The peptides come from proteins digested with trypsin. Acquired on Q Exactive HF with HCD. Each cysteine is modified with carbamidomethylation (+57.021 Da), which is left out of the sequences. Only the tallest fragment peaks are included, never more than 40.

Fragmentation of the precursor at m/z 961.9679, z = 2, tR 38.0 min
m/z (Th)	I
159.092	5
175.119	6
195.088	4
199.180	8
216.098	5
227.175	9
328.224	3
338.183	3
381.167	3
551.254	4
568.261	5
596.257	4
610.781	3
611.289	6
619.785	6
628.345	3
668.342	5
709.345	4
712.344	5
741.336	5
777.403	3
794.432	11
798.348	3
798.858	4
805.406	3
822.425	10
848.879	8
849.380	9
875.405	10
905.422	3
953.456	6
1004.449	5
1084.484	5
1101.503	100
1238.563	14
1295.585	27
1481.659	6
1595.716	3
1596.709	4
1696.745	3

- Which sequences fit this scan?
  ILTNWGHPEYTCIYR
Posterior probability: 99%

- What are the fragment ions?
  159.09 -> imm(W), 175.12 -> y1, 195.09 -> internal GH, 199.18 -> a2, 216.10 -> internal TN, 227.18 -> b2, 328.22 -> b3, 338.18 -> y2, 381.17 -> internal WGH, 551.25 -> y8++, 610.78 -> y9-H2O++, 619.79 -> y9++, 628.35 -> b5, 668.34 -> b6-NH3, 712.34 -> y5, 741.34 -> y11++, 794.43 -> a7, 805.41 -> b7-NH3, 822.43 -> b7, 848.88 -> y13++, 849.38 -> y13++ 13C, 875.41 -> y6, 905.42 -> y14++, 953.46 -> prec-NH3++, 1004.45 -> y7, 1084.48 -> y8-NH3, 1101.50 -> y8, 1238.56 -> y9, 1295.59 -> y10, 1481.66 -> y11, 1595.72 -> y12, 1596.71 -> y12 13C, 1696.75 -> y13